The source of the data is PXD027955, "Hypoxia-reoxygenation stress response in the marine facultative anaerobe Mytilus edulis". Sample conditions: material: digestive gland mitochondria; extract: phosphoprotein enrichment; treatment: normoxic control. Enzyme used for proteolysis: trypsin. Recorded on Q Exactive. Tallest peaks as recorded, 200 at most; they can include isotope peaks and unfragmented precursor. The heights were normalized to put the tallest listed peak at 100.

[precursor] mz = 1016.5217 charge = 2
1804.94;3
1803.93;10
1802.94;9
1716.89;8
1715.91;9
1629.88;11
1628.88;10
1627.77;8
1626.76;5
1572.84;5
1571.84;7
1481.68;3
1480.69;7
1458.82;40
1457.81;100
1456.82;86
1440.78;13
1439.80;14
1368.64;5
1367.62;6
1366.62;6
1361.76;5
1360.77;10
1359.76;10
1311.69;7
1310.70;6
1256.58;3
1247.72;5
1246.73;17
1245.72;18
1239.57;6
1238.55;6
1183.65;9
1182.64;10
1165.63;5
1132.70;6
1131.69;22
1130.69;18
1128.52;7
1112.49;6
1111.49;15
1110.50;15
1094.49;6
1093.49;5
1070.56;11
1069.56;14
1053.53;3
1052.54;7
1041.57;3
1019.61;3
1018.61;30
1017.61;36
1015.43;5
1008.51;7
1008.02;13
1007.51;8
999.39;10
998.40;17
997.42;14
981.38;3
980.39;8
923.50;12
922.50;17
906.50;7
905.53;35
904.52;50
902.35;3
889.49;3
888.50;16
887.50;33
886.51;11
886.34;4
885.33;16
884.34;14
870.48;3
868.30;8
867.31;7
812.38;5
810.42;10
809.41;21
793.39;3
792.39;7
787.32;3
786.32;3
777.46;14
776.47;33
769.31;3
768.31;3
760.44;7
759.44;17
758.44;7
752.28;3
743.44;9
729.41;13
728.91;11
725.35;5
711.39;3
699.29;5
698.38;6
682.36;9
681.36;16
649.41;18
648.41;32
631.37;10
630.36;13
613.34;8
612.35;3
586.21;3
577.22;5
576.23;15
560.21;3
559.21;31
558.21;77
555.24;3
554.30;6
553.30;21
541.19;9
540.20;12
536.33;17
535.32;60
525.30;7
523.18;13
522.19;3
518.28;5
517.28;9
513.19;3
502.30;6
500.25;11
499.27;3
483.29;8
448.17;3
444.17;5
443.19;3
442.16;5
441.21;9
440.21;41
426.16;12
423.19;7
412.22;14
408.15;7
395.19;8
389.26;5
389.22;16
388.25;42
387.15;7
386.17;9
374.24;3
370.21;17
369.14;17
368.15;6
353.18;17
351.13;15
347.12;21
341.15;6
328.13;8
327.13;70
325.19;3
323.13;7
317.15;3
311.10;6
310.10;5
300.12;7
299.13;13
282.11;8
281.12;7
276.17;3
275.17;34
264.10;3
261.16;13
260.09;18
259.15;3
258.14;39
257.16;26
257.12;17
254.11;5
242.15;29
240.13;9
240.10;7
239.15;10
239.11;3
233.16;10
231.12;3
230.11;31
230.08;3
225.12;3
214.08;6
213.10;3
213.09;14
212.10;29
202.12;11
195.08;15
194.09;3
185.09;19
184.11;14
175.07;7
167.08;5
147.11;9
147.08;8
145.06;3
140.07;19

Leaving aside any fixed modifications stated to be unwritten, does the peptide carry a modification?
No, nothing to report.

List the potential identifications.
QTSSGDPNDLIQQLFIQK
Certainty: 99%

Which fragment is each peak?
147.11  y1
275.17  y2
388.25  y3
535.32  y4
648.41  y5
776.47  y6
904.52  y7
1130.69  y9
1245.72  y10
1359.76  y11
1456.82  y12
728.91  y12++
1571.84  y13
1628.88  y14
1715.91  y15
1802.94  y16
230.11  b2
317.15  b3
576.23  b6
902.35  b9
1128.52  b11
1256.58  b12
257.16  y2-H2O
258.14  y2-NH3
759.44  y6-NH3
887.50  y7-NH3
1439.80  y12-NH3
212.10  b2-H2O
213.09  b2-NH3
299.13  b3-H2O
300.12  b3-NH3
386.17  b4-H2O
387.15  b4-NH3
443.19  b5-H2O
444.17  b5-NH3
558.21  b6-H2O
769.31  b8-H2O
884.34  b9-H2O
885.33  b9-NH3
997.42  b10-H2O
998.40  b10-NH3
1110.50  b11-H2O
1111.49  b11-NH3
1238.55  b12-H2O
1366.62  b13-H2O
1367.62  b13-NH3
1480.69  b14-NH3
1626.76  b15-H2O
1627.77  b15-NH3
202.12  a2
1007.51  prec-H2O++
1008.02  prec-NH3++
145.06  internal-SG
147.08  internal-SS-CO
175.07  internal-SS
230.08  internal-ND
233.16  internal-LF-CO
242.15  internal-IQ
257.12  internal-QQ
260.09  internal-SGD
261.16  internal-LF
327.13  internal-DPN
347.12  internal-SSGD
370.21  internal-IQQ
374.24  internal-LFI
389.22  internal-QLF
440.21  internal-PNDL
442.16  internal-DPND
483.29  internal-LIQQ
502.30  internal-QLFI
517.28  internal-QQLF
553.30  internal-PNDLI
681.36  internal-PNDLIQ
213.10  b2-H2O isotope
231.12  b2 isotope
259.15  y2-NH3 isotope
276.17  y2 isotope
328.13  internal-DPN isotope
389.26  y3 isotope
441.21  internal-PNDL isotope
518.28  internal-QQLF isotope
536.33  y4 isotope
554.30  internal-PNDLI isotope
649.41  y5 isotope
682.36  internal-PNDLIQ isotope
729.41  y12++ isotope
760.44  y6-NH3 isotope
886.34  b9-NH3 isotope
888.50  y7-NH3 isotope
905.53  y7 isotope
1112.49  b11-NH3 isotope
1131.69  y9 isotope
1132.70  y9 2nd isotope
1239.57  b12-H2O isotope
1246.73  y10 isotope
1360.77  y11 isotope
1361.76  y11 2nd isotope
1457.81  y12 isotope
1458.82  y12 2nd isotope
1572.84  y13 isotope
1629.88  y14 isotope
1803.93  y16 isotope
1804.94  y16 2nd isotope